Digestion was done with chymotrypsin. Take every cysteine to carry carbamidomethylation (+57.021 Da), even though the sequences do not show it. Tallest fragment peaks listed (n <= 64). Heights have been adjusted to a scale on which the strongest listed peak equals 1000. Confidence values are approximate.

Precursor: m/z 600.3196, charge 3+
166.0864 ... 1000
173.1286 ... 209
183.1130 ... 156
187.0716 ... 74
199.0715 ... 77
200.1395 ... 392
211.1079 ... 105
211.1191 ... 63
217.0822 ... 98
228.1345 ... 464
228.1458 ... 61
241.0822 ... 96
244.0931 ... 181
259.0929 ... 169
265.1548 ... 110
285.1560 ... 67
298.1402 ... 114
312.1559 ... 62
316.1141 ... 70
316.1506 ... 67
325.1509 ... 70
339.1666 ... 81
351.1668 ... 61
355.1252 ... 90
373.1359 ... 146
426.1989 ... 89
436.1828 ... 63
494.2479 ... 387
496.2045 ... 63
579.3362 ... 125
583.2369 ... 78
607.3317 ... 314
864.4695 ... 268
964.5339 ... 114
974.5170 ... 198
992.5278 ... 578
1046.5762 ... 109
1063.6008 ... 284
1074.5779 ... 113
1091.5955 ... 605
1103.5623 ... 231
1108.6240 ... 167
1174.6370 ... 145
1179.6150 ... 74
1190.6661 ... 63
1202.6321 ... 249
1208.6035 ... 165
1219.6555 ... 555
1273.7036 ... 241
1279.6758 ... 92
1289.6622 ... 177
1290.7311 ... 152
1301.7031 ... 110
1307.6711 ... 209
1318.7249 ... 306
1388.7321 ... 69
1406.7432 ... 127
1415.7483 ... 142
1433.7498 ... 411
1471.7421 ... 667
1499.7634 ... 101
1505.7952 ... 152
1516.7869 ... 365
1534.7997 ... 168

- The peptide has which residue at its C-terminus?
  Phenylalanine, symbol F.

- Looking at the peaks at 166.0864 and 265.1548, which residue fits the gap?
  The peaks are 99.0684 apart, matching valine (V) with residue mass 99.0684.

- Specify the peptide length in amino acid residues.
  15 residues long.

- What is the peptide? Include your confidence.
  AREHLEKQVQVDTVF [confident]

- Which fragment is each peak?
    166.0864 y1+
  199.0715 int DT-H2O
  200.1395 int QV-CO
  211.1191 b2-NH3+
  217.0822 int DT
  228.1345 int QV
  228.1458 b2+
  265.1548 y2+
  298.1402 int VDT-H2O
  316.1506 int VDT
  494.2479 b4+
  579.3362 a5+
  607.3317 b5+
  864.4695 b7+
  964.5339 a8+
  974.5170 b8-H2O+
  992.5278 b8+
  1063.6008 a9+
  1074.5779 b9-NH3+
  1091.5955 b9+
  1202.6321 b10-NH3+
  1219.6555 b10+
  1290.7311 a11+
  1301.7031 b11-NH3+
  1318.7249 b11+
  1415.7483 b12-H2O+
  1433.7498 b12+
  1516.7869 b13-H2O+
  1534.7997 b13+

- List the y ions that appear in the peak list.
  y1 and y2.